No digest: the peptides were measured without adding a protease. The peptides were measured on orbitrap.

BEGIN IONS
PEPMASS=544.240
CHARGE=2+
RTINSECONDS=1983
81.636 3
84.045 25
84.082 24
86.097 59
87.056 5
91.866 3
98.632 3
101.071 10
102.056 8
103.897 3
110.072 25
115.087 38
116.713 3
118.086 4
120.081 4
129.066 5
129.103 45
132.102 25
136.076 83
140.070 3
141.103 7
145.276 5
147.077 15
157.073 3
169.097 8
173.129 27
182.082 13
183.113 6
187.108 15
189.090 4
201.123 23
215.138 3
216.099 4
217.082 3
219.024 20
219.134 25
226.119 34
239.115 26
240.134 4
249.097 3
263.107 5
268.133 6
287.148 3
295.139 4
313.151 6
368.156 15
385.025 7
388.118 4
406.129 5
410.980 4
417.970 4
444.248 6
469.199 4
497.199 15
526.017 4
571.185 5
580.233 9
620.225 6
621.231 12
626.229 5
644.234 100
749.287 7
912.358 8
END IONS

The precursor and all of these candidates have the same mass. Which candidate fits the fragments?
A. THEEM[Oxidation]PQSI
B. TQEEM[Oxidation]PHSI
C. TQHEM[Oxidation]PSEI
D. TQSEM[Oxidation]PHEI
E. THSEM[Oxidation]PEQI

It's A: THEEM[Oxidation]PQSI.

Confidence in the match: 0.99
Identified fragments:
| m/z | ion |
|---|---|
| 132.102 | y1 |
| 219.134 | y2 |
| 444.248 | y4 |
| 239.115 | b2 |
| 368.156 | b3 |
| 497.199 | b4 |
| 644.234 | b5 |
| 201.123 | y2-H2O |
| 580.233 | b5-CH4SO |
| 626.229 | b5-H2O |
| 295.139 | int(PQS-H2O) |
| 313.151 | int(PQS) |
| 388.118 | int(EEM[Oxidation]-H2O) |
| 406.129 | int(EEM[Oxidation]) |
| 84.045 | immonium E-H2O |
| 86.097 | immonium L/I |
| 101.071 | immonium Q |
| 102.056 | immonium E |
| 110.072 | immonium H |